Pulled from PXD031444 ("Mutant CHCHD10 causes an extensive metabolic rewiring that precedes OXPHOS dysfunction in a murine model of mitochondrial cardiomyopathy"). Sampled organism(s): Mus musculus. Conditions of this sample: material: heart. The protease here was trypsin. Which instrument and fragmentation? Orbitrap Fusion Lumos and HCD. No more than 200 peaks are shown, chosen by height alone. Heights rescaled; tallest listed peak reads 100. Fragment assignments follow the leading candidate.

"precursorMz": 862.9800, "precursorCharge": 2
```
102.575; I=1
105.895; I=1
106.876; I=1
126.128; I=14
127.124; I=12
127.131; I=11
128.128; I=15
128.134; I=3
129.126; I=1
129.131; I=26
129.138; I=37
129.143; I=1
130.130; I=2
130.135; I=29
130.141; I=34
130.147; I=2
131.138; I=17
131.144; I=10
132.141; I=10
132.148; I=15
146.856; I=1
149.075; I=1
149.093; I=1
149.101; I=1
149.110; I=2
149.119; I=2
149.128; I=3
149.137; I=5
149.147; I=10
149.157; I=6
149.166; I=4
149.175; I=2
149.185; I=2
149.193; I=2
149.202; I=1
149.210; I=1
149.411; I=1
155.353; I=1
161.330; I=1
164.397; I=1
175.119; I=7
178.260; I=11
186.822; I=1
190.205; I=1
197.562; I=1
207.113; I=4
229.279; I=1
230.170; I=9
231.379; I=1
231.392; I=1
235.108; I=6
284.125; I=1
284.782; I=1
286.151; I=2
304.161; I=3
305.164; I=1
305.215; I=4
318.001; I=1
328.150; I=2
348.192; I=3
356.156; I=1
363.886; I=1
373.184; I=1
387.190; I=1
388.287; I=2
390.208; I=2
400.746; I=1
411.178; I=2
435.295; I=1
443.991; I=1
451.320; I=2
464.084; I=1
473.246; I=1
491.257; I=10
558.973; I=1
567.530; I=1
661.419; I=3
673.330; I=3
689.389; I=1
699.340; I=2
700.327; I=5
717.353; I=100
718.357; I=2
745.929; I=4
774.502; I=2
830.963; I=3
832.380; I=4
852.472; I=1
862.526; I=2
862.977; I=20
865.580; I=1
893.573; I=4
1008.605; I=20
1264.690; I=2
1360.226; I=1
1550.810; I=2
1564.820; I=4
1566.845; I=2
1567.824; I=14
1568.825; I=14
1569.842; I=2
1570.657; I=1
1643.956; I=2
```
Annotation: reporter 126.128, reporter 127.124, reporter 127.131, reporter 128.128, reporter 128.134, reporter 129.126, reporter 129.131, reporter 129.138, reporter 129.143, reporter 130.130, reporter 130.135, reporter 130.141, reporter 130.147, reporter 131.138, reporter 131.144, reporter 132.141, reporter 132.148, y1 175.119, a2 207.113, b2 235.108, y2-17 286.151, cleaved tag 305.215, int(PET) 328.150, b3 348.192, y3-17 373.184, y3 390.208, y4-18 473.246, y4 491.257, int(LK(+304.21)D) 661.419, y9(2+) 689.389, y6-18 699.340, y6-17 700.327, y6 717.353, y6+i 718.357, y10(2+) 745.929, int(LLK(+304.21)D) 774.502, y7 832.380, parent(2+) 862.977, a5 865.580, b5 893.573, b6 1008.605, y8 1264.690
Putative peptide: SFLLK(+304.21)DPETSQR (confident, 99%)
Chemical formula: C70[13C]7H126N18[15N]2O24 | Cleavages seen: 8 of 11 | Protein: Serine hydroxymethyltransferase, mitochondrial (Shmt2, Q9CZN7) | Position in protein: 470-481 | Taxon: Mus musculus | Precursor neutral mass: 1723.945 Da | Residues the ladder does not order: S1-F2, P7-E8, S10-Q11